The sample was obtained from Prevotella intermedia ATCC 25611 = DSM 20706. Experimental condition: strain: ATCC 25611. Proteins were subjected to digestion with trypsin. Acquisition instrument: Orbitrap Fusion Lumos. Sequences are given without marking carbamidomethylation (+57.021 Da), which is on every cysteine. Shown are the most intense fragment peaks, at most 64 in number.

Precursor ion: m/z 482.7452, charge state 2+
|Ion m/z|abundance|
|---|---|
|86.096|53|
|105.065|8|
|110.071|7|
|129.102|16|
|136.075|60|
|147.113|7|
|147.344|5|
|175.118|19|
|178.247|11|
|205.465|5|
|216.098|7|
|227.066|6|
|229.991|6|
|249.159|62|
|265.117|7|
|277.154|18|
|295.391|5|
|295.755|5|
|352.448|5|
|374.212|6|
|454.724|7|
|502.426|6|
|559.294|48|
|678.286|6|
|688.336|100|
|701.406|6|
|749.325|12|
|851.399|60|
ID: IYEGQQAR [very high, 99%]
Calculated mass: 963.4774 Da
Bonds covered: 5 of 7
Order not fixed by the main ion series: G4-Q5, Q6-A7
Fragment annotation: 175.118 y1+, 374.212 y3+, 559.294 y5+, 688.336 y6+, 851.399 y7+, 277.154 b2+, 249.159 a2+, 86.096 immonium L/I, 136.075 immonium Y